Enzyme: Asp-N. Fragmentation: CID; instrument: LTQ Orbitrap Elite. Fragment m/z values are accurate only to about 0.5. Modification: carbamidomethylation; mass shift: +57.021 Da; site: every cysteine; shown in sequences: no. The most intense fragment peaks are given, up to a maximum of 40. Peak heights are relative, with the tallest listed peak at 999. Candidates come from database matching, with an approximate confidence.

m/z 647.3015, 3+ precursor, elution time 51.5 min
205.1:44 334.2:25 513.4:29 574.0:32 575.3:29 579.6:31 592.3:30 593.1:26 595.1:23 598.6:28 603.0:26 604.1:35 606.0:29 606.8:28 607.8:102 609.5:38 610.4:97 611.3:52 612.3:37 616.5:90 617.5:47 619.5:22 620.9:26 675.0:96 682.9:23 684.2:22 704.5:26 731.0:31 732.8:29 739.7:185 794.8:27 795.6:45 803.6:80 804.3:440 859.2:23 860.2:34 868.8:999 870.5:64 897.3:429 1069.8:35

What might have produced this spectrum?
SIAKIPGGASHAEEEEEGE (confident)

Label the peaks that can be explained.
m/z 868.8: b17++
m/z 804.3: b16++
m/z 897.3: b18++
m/z 739.7: b15++
m/z 610.4: b6
m/z 675.0: b14++
m/z 870.5: y17++
m/z 205.1: y2
m/z 592.3: y5
m/z 513.4: b5

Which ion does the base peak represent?
The ion b17++ gives the peak at m/z 868.8; it corresponds to the first 17 residues (SIAKIPGGASHAEEEEE), charge 2+.

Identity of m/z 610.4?
m/z 610.4 is b6: the first 6 residues (SIAKIP), charge 1+.